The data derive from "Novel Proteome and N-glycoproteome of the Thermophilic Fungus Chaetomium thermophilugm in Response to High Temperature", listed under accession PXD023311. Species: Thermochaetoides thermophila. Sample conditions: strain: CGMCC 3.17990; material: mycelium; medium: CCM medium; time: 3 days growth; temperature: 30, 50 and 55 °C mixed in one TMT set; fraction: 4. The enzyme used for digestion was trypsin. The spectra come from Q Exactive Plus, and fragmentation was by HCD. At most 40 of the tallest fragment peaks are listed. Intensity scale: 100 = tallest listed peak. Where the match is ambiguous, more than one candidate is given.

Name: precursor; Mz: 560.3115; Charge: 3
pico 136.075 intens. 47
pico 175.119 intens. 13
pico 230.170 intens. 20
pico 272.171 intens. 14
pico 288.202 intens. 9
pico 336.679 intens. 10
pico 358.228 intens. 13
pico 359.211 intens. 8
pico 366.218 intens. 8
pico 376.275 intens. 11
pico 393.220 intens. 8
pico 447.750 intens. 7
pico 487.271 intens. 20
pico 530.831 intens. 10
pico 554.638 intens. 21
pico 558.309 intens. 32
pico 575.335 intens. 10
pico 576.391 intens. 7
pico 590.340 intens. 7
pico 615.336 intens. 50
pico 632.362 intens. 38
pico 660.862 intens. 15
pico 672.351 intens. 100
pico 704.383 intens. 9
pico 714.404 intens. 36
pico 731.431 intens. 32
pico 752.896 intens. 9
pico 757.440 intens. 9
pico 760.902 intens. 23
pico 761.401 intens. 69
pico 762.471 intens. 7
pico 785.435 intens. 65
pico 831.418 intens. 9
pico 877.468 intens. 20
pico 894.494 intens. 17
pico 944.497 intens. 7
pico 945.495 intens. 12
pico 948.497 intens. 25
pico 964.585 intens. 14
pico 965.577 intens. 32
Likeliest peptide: (tmt)-EQANLYVGFRPR [0.99]
Modified residues: a TMT 6/10/11-plex tag on the N-terminus
Theoretical neutral mass: 1677.9154 Da
Cleavages seen: 10 of 11
Protein match: VOC domain-containing protein (CTHT_0042060, G0SAF2)
Location: 36-47
Neutral mass: 1677.913 Da
Ions assigned: 136.075: imm Y, 175.119: y1, 230.170: intact tag, 272.171: y2, 359.211: b1, 366.218: y6²⁺, 447.750: y7²⁺, 487.271: b2, 554.638: precursor-NH3³⁺, 558.309: b3, 575.335: y4, 615.336: y5-NH3, 632.362: y5, 660.862: y11²⁺, 672.351: b4, 704.383: b10²⁺, 714.404: y6-NH3, 731.431: y6, 757.440: a5, 785.435: b5, 877.468: y7-NH3, 894.494: y7, 948.497: b6